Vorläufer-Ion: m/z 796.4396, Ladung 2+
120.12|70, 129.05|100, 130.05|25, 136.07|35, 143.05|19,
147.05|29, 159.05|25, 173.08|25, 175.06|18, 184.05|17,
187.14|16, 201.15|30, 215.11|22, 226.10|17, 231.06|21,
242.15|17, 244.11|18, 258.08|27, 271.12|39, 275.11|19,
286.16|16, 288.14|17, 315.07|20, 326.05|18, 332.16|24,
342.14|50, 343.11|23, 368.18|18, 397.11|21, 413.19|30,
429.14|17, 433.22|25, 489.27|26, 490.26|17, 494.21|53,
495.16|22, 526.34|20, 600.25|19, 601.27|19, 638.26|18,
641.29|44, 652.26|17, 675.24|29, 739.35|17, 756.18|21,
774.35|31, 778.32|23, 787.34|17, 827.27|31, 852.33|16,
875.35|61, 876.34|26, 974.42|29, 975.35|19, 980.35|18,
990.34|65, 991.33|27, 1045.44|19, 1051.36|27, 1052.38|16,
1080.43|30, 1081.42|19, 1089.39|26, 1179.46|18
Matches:
* (+57.02)-VNAAVDILTYQISK | favoured
Precursor neutral mass: 1590.865 Da
Assigned peaks: a1 (129.05), b5-H2O (494.21), b3 (342.14), b2 (271.12), Imm-Y (136.07), b4 (413.19), y9 (1080.43), y1 (147.05), y9 13C (1081.42), y5 (638.26), p-H2O++ (787.34), y6 (739.35), y7 (852.33)

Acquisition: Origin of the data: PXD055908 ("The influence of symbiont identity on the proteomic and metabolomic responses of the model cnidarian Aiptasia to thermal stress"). The sample analysed here came from Exaiptasia diaphana. The sample: material: host tissue fraction (symbionts removed). Digestion: trypsin. The fragmentation method was HCD, and the measurements were made on Orbitrap Fusion Lumos. Fragment masses are of low resolution, good to about 0.5 m/z.